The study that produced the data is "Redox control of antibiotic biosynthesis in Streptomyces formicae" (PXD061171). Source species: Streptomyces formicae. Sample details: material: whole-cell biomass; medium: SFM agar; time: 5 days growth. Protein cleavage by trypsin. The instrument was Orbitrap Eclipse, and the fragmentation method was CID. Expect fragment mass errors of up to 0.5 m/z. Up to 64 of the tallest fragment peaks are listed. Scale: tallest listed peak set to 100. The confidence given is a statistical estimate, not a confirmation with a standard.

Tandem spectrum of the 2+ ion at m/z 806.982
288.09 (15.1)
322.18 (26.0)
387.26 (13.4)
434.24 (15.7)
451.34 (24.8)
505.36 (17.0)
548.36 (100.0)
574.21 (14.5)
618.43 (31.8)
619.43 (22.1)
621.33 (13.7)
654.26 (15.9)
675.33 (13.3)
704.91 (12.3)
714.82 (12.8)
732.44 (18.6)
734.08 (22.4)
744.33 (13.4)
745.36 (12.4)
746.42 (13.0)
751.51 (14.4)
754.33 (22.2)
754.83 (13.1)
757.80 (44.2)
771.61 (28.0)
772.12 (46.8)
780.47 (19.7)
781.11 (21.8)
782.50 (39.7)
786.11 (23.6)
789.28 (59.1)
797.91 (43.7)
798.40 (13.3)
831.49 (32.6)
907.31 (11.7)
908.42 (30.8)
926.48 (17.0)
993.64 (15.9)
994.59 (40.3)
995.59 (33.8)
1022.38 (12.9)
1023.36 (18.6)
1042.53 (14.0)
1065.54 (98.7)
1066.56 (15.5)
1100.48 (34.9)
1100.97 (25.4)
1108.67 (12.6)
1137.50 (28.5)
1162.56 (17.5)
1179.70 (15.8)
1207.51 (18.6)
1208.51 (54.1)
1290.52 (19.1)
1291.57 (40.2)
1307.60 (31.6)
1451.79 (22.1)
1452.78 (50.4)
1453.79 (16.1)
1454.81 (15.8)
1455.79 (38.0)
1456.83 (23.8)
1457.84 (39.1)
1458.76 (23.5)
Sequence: [TMTpro]-EALGGVYAPK[TMTpro]
Match confidence: 99%
Mods: a TMTpro tag on the N-terminus and a TMTpro tag on K10
Elemental formula: C62[13C]14H123N13[15N]4O20
Theoretical neutral mass: 1611.9481 Da
Intensity explained: 35%
Protein: Dihydroxy-acid dehydratase (ilvD, A0A291QDH3)
Position in protein: 576-585
Species: Streptomyces formicae
Neutral mass: 1611.949 Da
Assignments:
mz,ion
434.24,b(1)
451.34,y(1)
505.36,b(2)
548.36,y(2)
618.43,b(3)
619.43,y(3)
675.33,b(4)
732.44,b(5)
782.50,y(4)
797.91,precursor-H2O 2+
831.49,b(6)
994.59,b(7)
995.59,y(7)
1065.54,b(8)
1066.56,b(8) 13C
1108.67,y(8)
1162.56,b(9)
1179.70,y(9)